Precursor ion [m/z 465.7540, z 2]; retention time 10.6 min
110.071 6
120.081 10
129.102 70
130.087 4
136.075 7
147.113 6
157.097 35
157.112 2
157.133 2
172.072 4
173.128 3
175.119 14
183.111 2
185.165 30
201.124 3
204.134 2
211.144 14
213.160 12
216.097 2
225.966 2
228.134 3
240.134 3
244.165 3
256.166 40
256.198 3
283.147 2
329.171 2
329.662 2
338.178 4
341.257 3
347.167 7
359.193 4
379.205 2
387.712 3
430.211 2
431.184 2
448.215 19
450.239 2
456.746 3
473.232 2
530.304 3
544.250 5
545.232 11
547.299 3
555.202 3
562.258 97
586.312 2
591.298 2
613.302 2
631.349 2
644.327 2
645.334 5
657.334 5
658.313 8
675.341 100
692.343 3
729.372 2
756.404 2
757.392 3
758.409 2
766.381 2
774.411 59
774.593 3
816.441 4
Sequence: GVVINTGDR
Match confidence: 99%
Chemical formula: C38H67N13O14
Calculated mass: 929.4930 Da
Mass error: +0.4 ppm
Share of listed intensity explained: 80%
Bonds covered: 6 of 8
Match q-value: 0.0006
Measured neutral mass: 929.493 Da
Stretches of unproven order: G1-V2, G7-D8
Annotated peaks: y1 175.119, y3 347.167, y4 448.215, y5 562.258, y6 675.341, y6(2+) 338.178, y7 774.411, y7(2+) 387.712, b2 157.097, b3 256.166, y4-NH3 431.184, y4-NH3(2+) 216.097, y5-H2O 544.250, y5-NH3 545.232, y6-H2O 657.334, y6-NH3 658.313, y6-H2O(2+) 329.171, y6-NH3(2+) 329.662, y7-H2O 756.404, a2 129.102, precursor-H2O(2+) 456.746, internal VI-CO 185.165, internal VI 213.160, internal IN 228.134

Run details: Sample origin: Scophthalmus maximus. Sample details: material: liver lipid droplets; time: 48 hours post-injection; treatment: PBS injection (control). Digestion protease: trypsin. MS instrument: Q Exactive HF | fragmentation: HCD.